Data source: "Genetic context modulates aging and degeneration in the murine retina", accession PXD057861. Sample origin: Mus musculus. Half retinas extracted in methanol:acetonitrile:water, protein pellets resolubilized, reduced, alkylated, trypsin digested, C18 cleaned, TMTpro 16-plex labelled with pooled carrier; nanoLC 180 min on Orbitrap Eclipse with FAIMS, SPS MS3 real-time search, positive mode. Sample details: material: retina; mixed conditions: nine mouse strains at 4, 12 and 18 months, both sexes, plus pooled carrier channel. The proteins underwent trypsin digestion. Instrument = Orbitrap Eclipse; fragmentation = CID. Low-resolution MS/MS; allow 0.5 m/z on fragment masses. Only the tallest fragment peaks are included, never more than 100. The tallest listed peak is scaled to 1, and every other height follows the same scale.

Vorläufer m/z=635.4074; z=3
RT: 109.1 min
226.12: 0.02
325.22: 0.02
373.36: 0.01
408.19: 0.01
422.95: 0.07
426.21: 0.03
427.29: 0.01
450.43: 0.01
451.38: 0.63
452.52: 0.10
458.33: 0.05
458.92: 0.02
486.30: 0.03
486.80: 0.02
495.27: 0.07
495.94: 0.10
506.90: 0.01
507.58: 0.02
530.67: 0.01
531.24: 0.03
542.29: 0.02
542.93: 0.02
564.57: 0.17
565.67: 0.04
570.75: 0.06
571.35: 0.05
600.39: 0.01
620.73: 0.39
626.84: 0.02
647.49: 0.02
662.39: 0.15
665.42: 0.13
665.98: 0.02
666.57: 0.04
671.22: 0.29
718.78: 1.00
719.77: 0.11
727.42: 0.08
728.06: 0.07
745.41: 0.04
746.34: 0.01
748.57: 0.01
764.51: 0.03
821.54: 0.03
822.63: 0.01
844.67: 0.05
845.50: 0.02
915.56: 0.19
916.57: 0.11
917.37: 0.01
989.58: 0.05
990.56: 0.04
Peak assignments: 451.38: y1 +K[+304.2071], 564.57: y2 +L, 665.42: y3 +T, 764.51: y4 +V, 821.54: y5 +G, 989.58: y7 +PA, 495.27: y7 2+, 745.41: b4, 844.67: b5 +V, 915.56: b6 +A, 458.33: b6 2+, 570.75: b9 2+ +PAG, 620.73: b10 2+ +V, 671.22: b11 2+ +T, 486.30: y7-H2O 2+, 718.78: b12-H2O 2+, 662.39: b11-H2O 2+ or b11-NH3 2+, 727.42: b12 2+ or b4-H2O, 452.52: y1 isotope, 565.67: y2 isotope, 746.34: b4 isotope, 822.63: y5 isotope, 845.50: b5 isotope, 916.57: b6 isotope, 990.56: y7 isotope
Sequence: [+304.2071]-VELVVAPAGVTLK[+304.2071]
ID confidence: almost certain, 99%
Chemical formula: C76[13C]14H156N16[15N]4O23 | Theoretical neutral mass: 1903.2003 Da | Explained intensity: 83% | Backbone bonds with an ion: 8 of 12 | From protein: Inosine-5'-monophosphate dehydrogenase 1 (Impdh1, P50096) | Species: Mus musculus | Precursor neutral mass: 1903.200 Da